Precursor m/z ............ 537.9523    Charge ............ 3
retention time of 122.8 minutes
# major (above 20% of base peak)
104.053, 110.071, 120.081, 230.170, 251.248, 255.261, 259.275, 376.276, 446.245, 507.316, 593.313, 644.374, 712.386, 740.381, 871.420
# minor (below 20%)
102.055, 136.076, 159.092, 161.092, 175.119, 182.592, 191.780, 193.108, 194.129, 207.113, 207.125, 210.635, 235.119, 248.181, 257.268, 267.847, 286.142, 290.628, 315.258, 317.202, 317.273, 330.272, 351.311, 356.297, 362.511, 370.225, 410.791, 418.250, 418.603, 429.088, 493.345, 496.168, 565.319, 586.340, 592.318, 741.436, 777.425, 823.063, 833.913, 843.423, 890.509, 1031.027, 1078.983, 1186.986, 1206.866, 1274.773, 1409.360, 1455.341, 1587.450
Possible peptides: {"[TMT6plex]-SEFFMPHMK[TMT6plex]": "99%"}
Modified residues: a TMT 6/10/11-plex tag on the N-terminus and a TMT 6/10/11-plex tag on K9 | Chemical formula: C69[13C]8H116N14[15N]2O17S2 | Calculated monoisotopic mass: 1610.8355 Da | Cleavages seen: 8 of 8 | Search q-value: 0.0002 | Source protein: Guanine nucleotide exchange factor MSS4 (MGAL_10B014709, A0A8B6DZV8) | Location: 46-54 | Organism: Mytilus galloprovincialis | Measured neutral mass: 1610.835 Da | Order taken from the database: none
Fragment ions: 376.28 -> y1 +K[TMT6plex], 507.32 -> y2 +M, 644.37 -> y3 +H, 317.20 -> b1 +[TMT6plex]-S, 446.25 -> b2 +E, 593.31 -> b3 +F, 740.38 -> b4 +F, 871.42 -> b5 +M, 418.25 -> a2, 565.32 -> a3, 712.39 -> a4, 843.42 -> a5, 207.13 -> internal PH-CO, 235.12 -> internal PH, 102.06 -> E immonium, 104.05 -> M immonium, 110.07 -> H immonium, 120.08 -> F immonium, 230.17 -> whole tag

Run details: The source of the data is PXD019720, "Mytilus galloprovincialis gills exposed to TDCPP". The sample derives from Mytilus galloprovincialis. Experimental condition: run type: fraction series; material: gills; mixed conditions: control, solvent control (acetone) and TDCPP 10 µg/L at 7 and 28 days; extract: high pH reversed-phase peptide fraction; fraction: fraction 7. The sample was digested using trypsin. Spectra from LTQ Orbitrap Elite.